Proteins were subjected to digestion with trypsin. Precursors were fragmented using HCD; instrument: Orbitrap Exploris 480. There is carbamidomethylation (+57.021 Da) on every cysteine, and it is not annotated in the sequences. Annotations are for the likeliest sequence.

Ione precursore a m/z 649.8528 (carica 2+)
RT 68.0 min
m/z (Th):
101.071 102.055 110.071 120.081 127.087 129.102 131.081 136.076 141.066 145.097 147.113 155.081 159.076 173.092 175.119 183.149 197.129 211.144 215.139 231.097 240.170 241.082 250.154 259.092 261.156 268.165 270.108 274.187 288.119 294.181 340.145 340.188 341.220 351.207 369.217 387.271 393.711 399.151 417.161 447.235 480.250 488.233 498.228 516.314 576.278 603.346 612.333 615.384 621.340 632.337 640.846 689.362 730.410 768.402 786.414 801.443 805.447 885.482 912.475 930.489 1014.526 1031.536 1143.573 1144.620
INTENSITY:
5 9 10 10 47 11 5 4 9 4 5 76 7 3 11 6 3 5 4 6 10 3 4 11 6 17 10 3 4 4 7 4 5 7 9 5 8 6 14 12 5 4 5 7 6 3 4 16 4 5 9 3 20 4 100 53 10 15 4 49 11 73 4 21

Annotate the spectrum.
immonium E = 102.06 | a2 = 127.09 | b2 = 155.08 | y1 = 175.12 | int(PL-CO) = 183.15 | int(LT-H2O) = 197.13 | int(PL) = 211.14 | int(LT) = 215.14 | int(TE) = 231.10 | a3 = 240.17 | b3-H2O = 250.15 | b3 = 268.17 | y2 = 274.19 | y3 = 387.27 | int(TEAD) = 417.16 | b5-H2O = 480.25 | y4 = 516.31 | y11-H2O^2 = 612.33 | y5 = 615.38 | y11^2 = 621.34 | p-H2O^2 = 640.85 | y6 = 730.41 | y7 = 801.44 | y8-H2O = 912.48 | y8 = 930.49 | y9 = 1031.54 | y10 = 1144.62

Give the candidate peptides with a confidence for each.
GPLTEADVEIVR
Confidence in the match: 99%

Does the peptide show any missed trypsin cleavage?
Missed sites: 0.

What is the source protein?
Glucosamine-6-phosphate deaminase (DWZ95_07030, A0A3E4KU19, Bacteroides intestinalis), residues 513 to 524; it is shared, with other genes numbering 4.